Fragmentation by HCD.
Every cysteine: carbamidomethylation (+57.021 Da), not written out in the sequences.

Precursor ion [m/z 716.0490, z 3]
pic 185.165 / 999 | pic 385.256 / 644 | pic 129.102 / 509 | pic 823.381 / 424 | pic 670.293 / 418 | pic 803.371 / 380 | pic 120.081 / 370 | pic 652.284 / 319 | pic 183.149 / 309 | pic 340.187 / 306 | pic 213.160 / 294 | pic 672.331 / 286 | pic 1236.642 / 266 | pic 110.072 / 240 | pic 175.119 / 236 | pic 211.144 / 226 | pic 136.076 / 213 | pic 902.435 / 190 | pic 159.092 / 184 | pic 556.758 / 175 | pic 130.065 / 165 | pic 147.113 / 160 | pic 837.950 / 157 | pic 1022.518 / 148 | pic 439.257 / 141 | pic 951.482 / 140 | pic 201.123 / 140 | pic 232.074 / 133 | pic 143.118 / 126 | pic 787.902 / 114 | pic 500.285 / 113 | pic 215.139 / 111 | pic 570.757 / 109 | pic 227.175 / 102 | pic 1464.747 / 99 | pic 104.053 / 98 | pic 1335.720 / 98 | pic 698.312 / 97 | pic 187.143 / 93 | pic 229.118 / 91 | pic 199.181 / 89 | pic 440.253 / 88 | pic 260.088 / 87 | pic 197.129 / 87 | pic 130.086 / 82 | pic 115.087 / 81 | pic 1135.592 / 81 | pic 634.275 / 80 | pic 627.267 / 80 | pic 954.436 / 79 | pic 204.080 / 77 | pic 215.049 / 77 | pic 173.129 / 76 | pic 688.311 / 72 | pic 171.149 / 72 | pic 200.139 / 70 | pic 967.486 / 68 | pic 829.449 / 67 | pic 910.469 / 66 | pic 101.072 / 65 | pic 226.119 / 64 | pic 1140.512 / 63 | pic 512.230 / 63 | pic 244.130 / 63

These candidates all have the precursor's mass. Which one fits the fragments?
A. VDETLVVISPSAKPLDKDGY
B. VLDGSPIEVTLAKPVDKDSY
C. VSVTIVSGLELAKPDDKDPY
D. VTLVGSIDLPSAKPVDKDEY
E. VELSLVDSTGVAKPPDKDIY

Choose B, VLDGSPIEVTLAKPVDKDSY.

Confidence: 99%
Explained peaks: 136.076 is Y immonium; 185.165 is a_2; 213.160 is b_2; 260.088 is internal DGS; 340.187 is internal PIE; 439.257 is internal PIEV; 440.253 is internal KPVD; 512.230 is y_4; 627.267 is y_5; 823.381 is y_7; 829.449 is y_15-NH3²⁺; 837.950 is y_15²⁺; 951.482 is y_8; 967.486 is y_18²⁺; 1022.518 is y_9; 1135.592 is y_10; 1236.642 is y_11; 1335.720 is y_12; 1464.747 is y_13